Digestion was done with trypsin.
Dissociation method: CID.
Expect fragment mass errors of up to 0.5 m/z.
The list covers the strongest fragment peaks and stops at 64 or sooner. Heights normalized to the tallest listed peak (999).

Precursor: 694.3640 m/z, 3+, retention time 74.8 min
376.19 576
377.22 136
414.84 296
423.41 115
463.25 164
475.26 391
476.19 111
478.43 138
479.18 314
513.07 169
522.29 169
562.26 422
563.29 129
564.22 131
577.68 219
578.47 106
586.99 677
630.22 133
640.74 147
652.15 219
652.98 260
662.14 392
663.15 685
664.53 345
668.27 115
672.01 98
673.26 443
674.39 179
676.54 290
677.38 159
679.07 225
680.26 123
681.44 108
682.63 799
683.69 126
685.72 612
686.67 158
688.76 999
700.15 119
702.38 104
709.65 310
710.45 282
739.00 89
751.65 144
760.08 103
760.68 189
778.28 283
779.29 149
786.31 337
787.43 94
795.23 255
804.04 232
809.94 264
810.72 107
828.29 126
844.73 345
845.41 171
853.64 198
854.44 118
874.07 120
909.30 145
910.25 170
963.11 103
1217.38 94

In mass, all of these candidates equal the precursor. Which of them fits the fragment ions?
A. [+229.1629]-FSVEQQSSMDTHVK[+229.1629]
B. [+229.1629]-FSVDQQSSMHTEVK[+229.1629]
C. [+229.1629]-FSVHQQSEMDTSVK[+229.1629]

(C)
The counts of b and y ions that match are 9 for A, 10 for B and 17 for C.

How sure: 99%
Fragment ions: 376.19 y(1) | 414.84 b(5)^2 | 475.26 y(2) | 476.19 y(2) iso1 | 479.18 b(6)^2 | 522.29 b(7)^2 | 562.26 y(3) | 577.68 b(8)-H2O^2 | 586.99 b(8)^2 | 652.15 b(9)^2 | 663.15 y(4) | 709.65 b(10)^2 | 760.08 y(11)^2 or b(11)^2 | 778.28 y(5) | 779.29 y(5) iso1 | 804.04 b(12)^2 | 828.29 b(5) | 853.64 b(13)^2 | 909.30 y(6)